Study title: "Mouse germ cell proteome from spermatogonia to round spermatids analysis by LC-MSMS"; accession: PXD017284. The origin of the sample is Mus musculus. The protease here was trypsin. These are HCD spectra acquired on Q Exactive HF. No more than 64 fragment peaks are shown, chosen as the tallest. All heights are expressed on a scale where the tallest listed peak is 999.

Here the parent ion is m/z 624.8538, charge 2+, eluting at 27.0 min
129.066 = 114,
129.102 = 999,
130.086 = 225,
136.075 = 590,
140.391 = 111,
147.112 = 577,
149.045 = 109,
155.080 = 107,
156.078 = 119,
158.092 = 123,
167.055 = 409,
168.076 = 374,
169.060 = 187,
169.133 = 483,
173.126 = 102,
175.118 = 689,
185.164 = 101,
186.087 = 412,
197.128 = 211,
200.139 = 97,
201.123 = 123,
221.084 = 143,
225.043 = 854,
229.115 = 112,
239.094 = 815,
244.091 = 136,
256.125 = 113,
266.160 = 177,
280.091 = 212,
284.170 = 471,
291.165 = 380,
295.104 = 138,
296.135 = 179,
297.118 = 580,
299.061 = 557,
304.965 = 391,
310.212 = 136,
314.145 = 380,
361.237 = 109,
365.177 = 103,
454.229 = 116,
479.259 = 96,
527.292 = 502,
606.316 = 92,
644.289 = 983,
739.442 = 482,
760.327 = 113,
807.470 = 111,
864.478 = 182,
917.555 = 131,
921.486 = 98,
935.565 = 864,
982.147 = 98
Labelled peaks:
| m/z | ion |
|---|---|
| 129.102 | y1-H2O |
| 935.565 | y9 |
| 297.118 | b3-NH3 |
| 147.112 | y1 |
| 527.292 | y5 |
| 739.442 | y7 |
| 284.170 | y2 |
| 186.087 | b2 |
| 314.145 | b3 |
| 168.076 | b2-H2O |
| 130.086 | y1-NH3 |
| 169.060 | b2-NH3 |
| 296.135 | b3-H2O |
| 266.160 | y2-H2O |
| 310.212 | internal PVL |
| 917.555 | y9-H2O |
| 158.092 | a2 |
Likeliest peptide: QGQPVLVSGVHK (0.99)
Modified residues: none; Calculated mass: 1247.6986 Da; Matched intensity: 42%; Cleavages seen: 6 of 11; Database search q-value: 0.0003; Observed mass: 1247.693 Da; Residues the ladder does not order: Q1-G2, P4-V5, L6-V7, S8-V10